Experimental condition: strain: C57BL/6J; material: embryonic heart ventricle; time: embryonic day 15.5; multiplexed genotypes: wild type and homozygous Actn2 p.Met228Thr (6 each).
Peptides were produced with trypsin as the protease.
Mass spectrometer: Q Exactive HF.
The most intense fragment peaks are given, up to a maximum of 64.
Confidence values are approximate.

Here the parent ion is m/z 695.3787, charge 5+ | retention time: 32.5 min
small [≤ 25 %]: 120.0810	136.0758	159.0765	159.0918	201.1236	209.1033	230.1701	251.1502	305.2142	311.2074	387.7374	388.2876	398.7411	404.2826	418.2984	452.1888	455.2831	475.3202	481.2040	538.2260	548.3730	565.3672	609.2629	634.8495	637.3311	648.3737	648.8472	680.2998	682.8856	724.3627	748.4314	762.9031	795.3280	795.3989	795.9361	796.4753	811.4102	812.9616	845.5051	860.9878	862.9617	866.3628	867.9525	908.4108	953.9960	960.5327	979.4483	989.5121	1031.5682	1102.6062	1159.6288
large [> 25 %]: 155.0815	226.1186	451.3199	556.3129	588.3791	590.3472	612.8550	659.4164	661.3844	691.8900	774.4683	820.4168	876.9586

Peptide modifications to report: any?
Yes, a TMTpro tag on the N-terminus, formylation on S7 and a TMTpro tag on K29.

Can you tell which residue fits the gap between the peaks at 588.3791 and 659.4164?
That is a gap of 71.0373, so it matches alanine (A) (residue mass 71.0371).

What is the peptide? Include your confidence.
[TMTpro]-VADALAS[Formyl]AAGHLDDLPGALSALSDLHAHK[TMTpro], probability 90%

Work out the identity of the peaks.
- 155.0815: int PG
- 159.0765: int SA
- 201.1236: int LS
- 209.1033: int HA
- 226.1186: int PGA
- 251.1502: int HL
- 305.2142: intact tag
- 398.7411: y4^2+
- 404.2826: b1
- 451.3199: y1
- 455.2831: y5^2+
- 475.3202: b2
- 481.2040: int HLDD
- 556.3129: y7^2+
- 588.3791: y2
- 590.3472: b3
- 612.8550: y8^2+
- 648.3737: y9^2+
- 648.8472: b11^2+
- 659.4164: y3
- 661.3844: b4
- 682.8856: y10-H2O^2+
- 691.8900: y10^2+
- 748.4314: y11^2+
- 762.9031: b13^2+
- 774.4683: b5
- 796.4753: y4
- 811.4102: b14-H2O^2+
- 820.4168: b14^2+
- 845.5051: b6
- 860.9878: y14^2+
- 867.9525: b15-H2O^2+
- 876.9586: b15^2+
- 953.9960: b17^2+
- 960.5327: b7
- 989.5121: b18^2+
- 1031.5682: b8
- 1102.6062: b9
- 1159.6288: b10